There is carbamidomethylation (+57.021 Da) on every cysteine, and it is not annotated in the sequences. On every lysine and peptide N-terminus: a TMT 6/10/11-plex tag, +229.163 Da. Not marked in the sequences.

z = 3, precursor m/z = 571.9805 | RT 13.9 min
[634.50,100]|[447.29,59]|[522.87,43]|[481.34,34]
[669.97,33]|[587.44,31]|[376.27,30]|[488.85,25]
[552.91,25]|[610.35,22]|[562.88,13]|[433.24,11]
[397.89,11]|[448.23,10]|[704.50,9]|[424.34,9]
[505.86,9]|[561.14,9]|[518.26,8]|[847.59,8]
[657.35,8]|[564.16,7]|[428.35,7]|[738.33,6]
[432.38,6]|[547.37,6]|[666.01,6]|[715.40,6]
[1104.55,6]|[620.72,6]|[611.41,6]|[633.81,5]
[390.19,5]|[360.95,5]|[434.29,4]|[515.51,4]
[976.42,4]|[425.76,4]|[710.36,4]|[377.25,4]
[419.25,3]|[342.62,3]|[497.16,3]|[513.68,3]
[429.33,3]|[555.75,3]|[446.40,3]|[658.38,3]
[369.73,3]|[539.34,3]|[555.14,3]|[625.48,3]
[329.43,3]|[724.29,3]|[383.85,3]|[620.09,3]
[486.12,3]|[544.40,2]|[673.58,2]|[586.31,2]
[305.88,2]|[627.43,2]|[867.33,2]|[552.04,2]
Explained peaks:
* 376.27 = y1
* 377.25 = y1 isotope
* 424.34 = b6++
* 447.29 = y2
* 448.23 = y2 isotope
* 488.85 = b7++
* 552.91 = b8++
* 587.44 = b4
* 610.35 = y3
* 611.41 = y3 isotope
* 634.50 = b9++
* 669.97 = b10++
* 738.33 = y4
* 847.59 = b6
* 867.33 = y5
* 976.42 = b7
* 1104.55 = b8
Best candidate: ATGQPYEQYAK [99%]
Chemical formula: C72[13C]8H122N16[15N]2O23
Calculated monoisotopic mass: 1712.9139 Da
Precursor error: +3.3 ppm
Backbone bonds with an ion: 6 of 10
From protein: Auxilin (DNAJC6, O75061)
Measured neutral mass: 1712.920 Da
Stretches of unproven order: A1-Q4, P5-Y6

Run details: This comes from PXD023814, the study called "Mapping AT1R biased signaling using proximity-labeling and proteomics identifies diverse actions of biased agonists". Organism of origin: Homo sapiens. Doxycycline-induced AT1R-APEX cells, biotin-phenol/H2O2 labeling, TCA precipitation, streptavidin enrichment, LysC/trypsin on-bead digestion, SL-TMT labeling and pooling, Sep-Pak C18; Orbitrap Fusion / Fusion Lumos LC-MS/MS. Conditions of this sample: material: cells (streptavidin-enriched proximity-labeled proteins); genotype: doxycycline-inducible AT1R-APEX overexpression; extract: biotin-streptavidin enrichment; method: TMT multiplexed labeling, Orbitrap. The peptides come from proteins digested with trypsin. Ions fragmented via CID. Fragments were measured at unit resolution, so match them within 0.5 m/z.